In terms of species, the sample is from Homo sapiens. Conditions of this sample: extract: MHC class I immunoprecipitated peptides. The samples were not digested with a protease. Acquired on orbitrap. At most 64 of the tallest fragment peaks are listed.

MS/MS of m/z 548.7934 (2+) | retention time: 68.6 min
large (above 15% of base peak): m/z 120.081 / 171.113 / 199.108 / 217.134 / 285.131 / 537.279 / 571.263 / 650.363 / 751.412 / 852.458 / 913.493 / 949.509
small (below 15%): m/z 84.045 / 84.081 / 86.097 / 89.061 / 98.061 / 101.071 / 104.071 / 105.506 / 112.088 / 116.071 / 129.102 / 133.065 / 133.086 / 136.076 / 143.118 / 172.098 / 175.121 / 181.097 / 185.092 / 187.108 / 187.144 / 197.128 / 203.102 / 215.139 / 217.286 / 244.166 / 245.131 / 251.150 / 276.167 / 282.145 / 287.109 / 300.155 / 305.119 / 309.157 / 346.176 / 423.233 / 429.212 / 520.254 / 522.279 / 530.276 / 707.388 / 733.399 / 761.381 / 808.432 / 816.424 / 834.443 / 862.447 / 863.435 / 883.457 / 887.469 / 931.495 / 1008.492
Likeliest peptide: FPTTINFTR - 0.99
Modifications: none
Monoisotopic mass: 1095.5713 Da
Precursor error: +0.9 ppm
Intensity explained: 77%
Cleavages seen: 8 of 8
From protein: Melanoma-associated antigen 1 (MAGEA1, P43355)
Position in protein: 64-72
Taxon: Homo sapiens
Order not fixed by the main ion series: none
What each peak is: y1 at 175.121; y2 at 276.167; y3 at 423.233; y4 at 537.279; y5 at 650.363; y6 at 751.412; y7 at 852.458; y8 at 949.509; b2 at 245.131; b3 at 346.176; y4-NH3 at 520.254; y6-H2O at 733.399; y7-H2O at 834.443; y8-H2O at 931.495; b4-H2O at 429.212; a2 at 217.134; int. PT-CO at 171.113; int. PT-H2O at 181.097; int. TT-H2O at 185.092; int. TI-CO at 187.144; int. TI-H2O at 197.128; int. PT at 199.108; int. TT at 203.102; int. TI at 215.139; int. PTT-H2O at 282.145; int. PTT at 300.155; imm(L/I) at 86.097; imm(R-NH3) at 112.088; imm(F) at 120.081